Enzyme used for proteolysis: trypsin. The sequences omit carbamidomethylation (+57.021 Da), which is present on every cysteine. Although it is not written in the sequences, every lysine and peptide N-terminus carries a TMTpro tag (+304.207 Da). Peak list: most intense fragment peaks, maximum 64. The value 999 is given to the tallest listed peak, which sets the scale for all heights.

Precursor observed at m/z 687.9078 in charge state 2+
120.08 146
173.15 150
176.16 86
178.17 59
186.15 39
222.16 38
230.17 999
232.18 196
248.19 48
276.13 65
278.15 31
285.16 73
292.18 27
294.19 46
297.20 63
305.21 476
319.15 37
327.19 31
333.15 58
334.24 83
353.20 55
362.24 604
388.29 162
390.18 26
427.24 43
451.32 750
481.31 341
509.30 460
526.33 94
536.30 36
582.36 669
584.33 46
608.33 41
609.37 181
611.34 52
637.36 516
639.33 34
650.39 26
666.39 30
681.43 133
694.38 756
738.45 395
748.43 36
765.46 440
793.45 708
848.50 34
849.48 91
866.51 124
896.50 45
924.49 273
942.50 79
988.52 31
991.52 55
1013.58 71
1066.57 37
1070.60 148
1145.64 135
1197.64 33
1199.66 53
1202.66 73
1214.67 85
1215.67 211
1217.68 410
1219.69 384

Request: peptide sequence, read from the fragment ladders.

Precursor (2+) at m/z 687.9078: neutral mass 1373.801 Da.

y series, C-terminal end first, starting from the mass of water plus a proton (19.018):
y1 451.32: +432.30 = K(+304.21)
y2 582.36: +131.04 = M
y3 681.43: +99.07 = V
y4 738.45: +57.02 = G
y5 866.51: +128.06 = Q
y6 1013.58: +147.07 = F
Subtract the last y ion from the whole peptide (MH+): 361.23 = G with the terminal +304.21

Beginning at a proton (1.007), read the b ions from the N-terminus:
b1 362.24: +361.23 = G with the terminal +304.21
b2 509.30: +147.06 = F
b3 637.36: +128.06 = Q
b4 694.38: +57.02 = G
b5 793.45: +99.07 = V
b6 924.49: +131.04 = M
Step from the final b ion to the whole peptide (MH+ - H2O): 432.31 = K(+304.21)

Record: peptide GFQGVMK, matched; mass 1373.799 Da, calculated.

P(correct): 0.99
What each peak is:
120.08 → imm F
276.13 → FQ internal
285.16 → QGV internal
305.21 → whole tag
333.15 → FQG internal
334.24 → a1
362.24 → b1
451.32 → y1
481.31 → a2
509.30 → b2
582.36 → y2
609.37 → a3
637.36 → b3
666.39 → a4
681.43 → y3
694.38 → b4
738.45 → y4
765.46 → a5
793.45 → b5
849.48 → y5-NH3
866.51 → y5
896.50 → a6
924.49 → b6
1013.58 → y6